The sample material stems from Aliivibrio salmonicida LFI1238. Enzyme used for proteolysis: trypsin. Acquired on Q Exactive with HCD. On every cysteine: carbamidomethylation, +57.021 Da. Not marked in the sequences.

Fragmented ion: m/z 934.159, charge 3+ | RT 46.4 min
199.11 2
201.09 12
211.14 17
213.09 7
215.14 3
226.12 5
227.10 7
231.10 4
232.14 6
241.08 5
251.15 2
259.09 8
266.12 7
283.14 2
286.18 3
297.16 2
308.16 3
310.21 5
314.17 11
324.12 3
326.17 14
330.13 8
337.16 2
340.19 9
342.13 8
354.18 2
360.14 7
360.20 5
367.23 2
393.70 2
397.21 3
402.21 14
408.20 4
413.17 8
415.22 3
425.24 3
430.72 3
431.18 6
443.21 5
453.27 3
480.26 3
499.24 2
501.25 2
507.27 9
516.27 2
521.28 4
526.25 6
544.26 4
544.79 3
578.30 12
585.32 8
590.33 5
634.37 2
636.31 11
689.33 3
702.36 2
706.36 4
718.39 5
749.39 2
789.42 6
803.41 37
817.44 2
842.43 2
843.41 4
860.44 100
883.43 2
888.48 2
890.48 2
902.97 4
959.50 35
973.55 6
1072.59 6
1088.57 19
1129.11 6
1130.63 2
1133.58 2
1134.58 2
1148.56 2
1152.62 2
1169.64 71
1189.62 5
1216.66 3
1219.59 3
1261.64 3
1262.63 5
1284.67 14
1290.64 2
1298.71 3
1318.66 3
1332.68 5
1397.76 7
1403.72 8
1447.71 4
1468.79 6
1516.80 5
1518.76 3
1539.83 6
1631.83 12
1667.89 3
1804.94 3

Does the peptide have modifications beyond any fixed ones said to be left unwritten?
No modification to report.

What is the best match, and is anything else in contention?
IAEETPELIHQAAIDPLVGPQAFQGR
Estimated confidence: 0.99

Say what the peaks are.
  199.11 internal TP
  201.09 internal AE
  211.14 internal PL
  213.09 internal DP
  226.12 internal PQ
  227.10 internal PE
  231.10 internal ET
  232.14 y2
  241.08 internal EE-H2O
  251.15 internal IH
  259.09 internal EE
  266.12 internal HQ
  283.14 internal GPQ
  286.18 a3
  297.16 internal PQA
  310.21 internal PLV
  314.17 b3
  326.17 internal IDP
  330.13 internal AEE
  337.16 internal HQA
  340.19 internal PEL
  342.13 internal EET-H2O
  354.18 internal GPQA
  360.14 internal EET
  360.20 y3
  367.23 internal PLVG
  393.70 y7-NH3^2
  397.21 internal AIDP
  402.21 y7^2
  408.20 internal HQAA
  415.22 a4
  425.24 internal DPLV
  430.72 y8^2
  431.18 internal AEET
  443.21 b4
  453.27 internal PELI
  480.26 y9^2
  507.27 y4
  516.27 a5
  526.25 b5-H2O
  544.26 b5
  578.30 y5
  585.32 y11^2
  590.33 internal PELIH
  689.33 y6-NH3
  702.36 b13^2
  706.36 y6
  718.39 internal PELIHQ
  803.41 y7
  843.41 y8-NH3
  860.44 y8
  883.43 b8
  902.97 y17^2
  959.50 y9
  1072.59 y10
  1129.11 y21^2
  1133.58 b10
  1134.58 b10 13C
  1152.62 y11-NH3
  1169.64 y11
  1261.64 b11
  1284.67 y12
  1332.68 b12
  1397.76 y13
  1403.72 b13
  1468.79 y14
  1516.80 b14
  1539.83 y15
  1631.83 b15
  1667.89 y16
  1804.94 y17

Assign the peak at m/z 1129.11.
Ion: y21^2. m/z: 1129.11. Corresponds to the last 21 residues (PELIHQAAIDPLVGPQAFQGR), charge 2+.

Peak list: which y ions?
y2, y3, y4, y5, y6, y7, y8, y9, y10, y11, y12, y13, y14, y15, y16, y17 and y21.

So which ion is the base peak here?
The signal at m/z 860.44 corresponds to y8, namely the last 8 residues (GPQAFQGR), charge 1+.